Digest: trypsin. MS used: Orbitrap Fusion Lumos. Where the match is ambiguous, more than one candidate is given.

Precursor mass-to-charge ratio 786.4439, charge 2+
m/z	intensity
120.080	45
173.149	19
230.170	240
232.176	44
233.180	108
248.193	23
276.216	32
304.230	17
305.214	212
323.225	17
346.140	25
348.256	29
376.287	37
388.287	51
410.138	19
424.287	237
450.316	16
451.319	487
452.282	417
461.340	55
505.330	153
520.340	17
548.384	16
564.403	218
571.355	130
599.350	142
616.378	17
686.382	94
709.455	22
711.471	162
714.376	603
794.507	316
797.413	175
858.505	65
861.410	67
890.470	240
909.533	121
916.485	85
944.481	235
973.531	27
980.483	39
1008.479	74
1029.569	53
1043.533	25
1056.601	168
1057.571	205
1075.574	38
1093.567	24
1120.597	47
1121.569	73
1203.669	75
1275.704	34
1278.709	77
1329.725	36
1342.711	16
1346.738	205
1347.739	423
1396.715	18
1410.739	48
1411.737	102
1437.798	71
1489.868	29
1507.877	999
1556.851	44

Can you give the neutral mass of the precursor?
Result 1570.873 Da; calc: (m/z − 1.00728) × 2.

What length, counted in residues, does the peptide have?
Residues: 7.

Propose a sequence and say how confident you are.
  [TMTpro]-FFDM[Oxidation]FLK[TMTpro] 0.99

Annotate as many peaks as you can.
120.080 (imm. F) | 305.214 (whole tag) | 410.138 (int. FDM[Oxidation]) | 424.287 (a1) | 451.319 (y1) | 452.282 (b1) | 564.403 (y2) | 571.355 (a2) | 599.350 (b2) | 686.382 (a3) | 711.471 (y3) | 714.376 (b3) | 794.507 (y4-64) | 797.413 (b4-64) | 858.505 (y4) | 861.410 (b4) | 909.533 (y5-64) | 944.481 (b5-64) | 973.531 (y5) | 980.483 (a5) | 1008.479 (b5) | 1056.601 (y6-64) | 1057.571 (b6-64) | 1093.567 (a6) | 1120.597 (y6) | 1121.569 (b6)